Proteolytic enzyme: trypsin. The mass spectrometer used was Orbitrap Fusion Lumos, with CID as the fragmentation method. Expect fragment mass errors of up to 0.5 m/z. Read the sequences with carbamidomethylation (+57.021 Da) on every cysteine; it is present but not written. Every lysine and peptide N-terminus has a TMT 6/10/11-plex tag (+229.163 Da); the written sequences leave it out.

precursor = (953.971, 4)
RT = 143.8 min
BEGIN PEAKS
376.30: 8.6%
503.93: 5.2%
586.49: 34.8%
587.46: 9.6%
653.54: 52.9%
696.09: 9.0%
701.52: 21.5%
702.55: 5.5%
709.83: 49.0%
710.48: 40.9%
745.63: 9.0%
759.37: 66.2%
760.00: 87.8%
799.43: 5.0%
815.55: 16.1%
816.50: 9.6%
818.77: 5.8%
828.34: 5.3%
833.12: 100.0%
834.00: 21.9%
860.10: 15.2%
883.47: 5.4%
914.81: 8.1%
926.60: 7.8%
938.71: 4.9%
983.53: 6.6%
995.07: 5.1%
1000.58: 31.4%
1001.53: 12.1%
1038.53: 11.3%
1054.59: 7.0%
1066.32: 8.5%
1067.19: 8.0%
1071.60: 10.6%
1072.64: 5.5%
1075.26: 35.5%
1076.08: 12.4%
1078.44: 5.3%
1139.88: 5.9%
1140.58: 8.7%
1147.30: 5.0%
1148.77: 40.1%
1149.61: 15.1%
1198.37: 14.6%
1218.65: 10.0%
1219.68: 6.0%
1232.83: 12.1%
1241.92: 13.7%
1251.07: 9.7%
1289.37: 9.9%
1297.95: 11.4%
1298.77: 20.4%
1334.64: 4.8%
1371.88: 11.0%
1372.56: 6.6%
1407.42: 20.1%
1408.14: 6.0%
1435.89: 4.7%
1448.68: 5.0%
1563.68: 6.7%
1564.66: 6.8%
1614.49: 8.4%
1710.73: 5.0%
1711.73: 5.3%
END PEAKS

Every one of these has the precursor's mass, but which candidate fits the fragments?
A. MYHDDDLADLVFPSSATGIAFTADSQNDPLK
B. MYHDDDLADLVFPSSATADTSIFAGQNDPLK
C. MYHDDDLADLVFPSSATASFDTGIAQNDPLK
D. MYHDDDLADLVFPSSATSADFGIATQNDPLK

Option: B; peptide: MYHDDDLADLVFPSSATADTSIFAGQNDPLK.

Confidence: 99%
Fragment assignments: 376.30 (y(1)+), 503.93 (b(6)++), 586.49 (y(3)+), 587.46 (y(3)+ isotope), 653.54 (b(9)++), 701.52 (y(4)+), 702.55 (y(4)+ isotope), 709.83 (b(10)++ or y(11)++), 759.37 (b(11)++), 815.55 (y(5)+), 816.50 (y(5)+ isotope), 833.12 (b(12)++), 926.60 (y(6)-NH3+), 995.07 (b(16)-H2O++), 1000.58 (y(7)+), 1001.53 (y(7)+ isotope), 1066.32 (y(19)-H2O++), 1071.60 (y(8)+), 1072.64 (y(8)+ isotope), 1075.26 (y(19)++), 1139.88 (y(20)-H2O++), 1148.77 (y(20)++), 1198.37 (y(21)++ or b(20)++), 1218.65 (y(9)+), 1219.68 (y(9)+ isotope), 1232.83 (b(21)-H2O++), 1241.92 (b(21)++), 1289.37 (b(22)-H2O++), 1297.95 (b(22)++), 1371.88 (b(23)++), 1407.42 (b(24)++), 1435.89 (b(25)++), 1614.49 (b(28)++)